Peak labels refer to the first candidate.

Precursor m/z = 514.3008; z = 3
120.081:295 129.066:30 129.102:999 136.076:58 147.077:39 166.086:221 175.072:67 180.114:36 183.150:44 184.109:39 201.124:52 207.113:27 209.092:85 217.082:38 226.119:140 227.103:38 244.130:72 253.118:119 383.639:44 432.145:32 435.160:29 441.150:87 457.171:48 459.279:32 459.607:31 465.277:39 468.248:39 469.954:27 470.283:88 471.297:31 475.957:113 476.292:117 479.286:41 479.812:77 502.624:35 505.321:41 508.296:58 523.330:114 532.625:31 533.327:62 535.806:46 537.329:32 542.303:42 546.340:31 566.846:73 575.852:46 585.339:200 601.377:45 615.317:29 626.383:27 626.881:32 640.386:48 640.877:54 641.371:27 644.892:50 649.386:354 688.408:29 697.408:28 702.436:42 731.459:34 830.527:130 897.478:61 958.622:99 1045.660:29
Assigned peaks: 649.386 [y11++] | 120.081 [immonium F] | 166.086 [y1] | 585.339 [y10++] | 226.119 [b2-H2O] | 253.118 [y2] | 476.292 [y12+++ isotope] | 475.957 [y12+++] | 244.130 [b2] | 136.076 [immonium Y] | 508.296 [prec-H2O+++] | 640.877 [y11-NH3++] | 644.892 [b11++] | 640.386 [y11-H2O++] | 535.806 [y9++] | 601.377 [b10++] | 468.248 [y4] | 227.103 [b2-NH3] | 537.329 [b9++] | 471.297 [b4] | 688.408 [b12++]
Likeliest peptide: DKKVLRGYLKSSF [high, 99%]
Mods: none; Monoisotopic mass: 1539.8773 Da; Explained intensity: 41%; Cleavages seen: 8 of 12; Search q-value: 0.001; Protein: Large ribosomal subunit protein eL6 (LOC113503104, A0A7E5WJ27); Location: 247-259; Organism: Trichoplusia ni; Precursor neutral mass: 1539.881 Da; Peptide ends: one end was not made by the enzyme; Order not fixed by the main ion series: L5-L9

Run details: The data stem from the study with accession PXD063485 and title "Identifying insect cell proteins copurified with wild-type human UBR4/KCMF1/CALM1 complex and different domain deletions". The sample was taken from Trichoplusia ni. Experimental condition: strain: High Five cells; material: purified recombinant human UBR4/KCMF1/CALM1 complex with copurified insect proteins; extract: HisTrap affinity and size-exclusion purification. Proteins were proteolysed with Asp-N. Fragmentation: HCD; instrument: Orbitrap Exploris 480.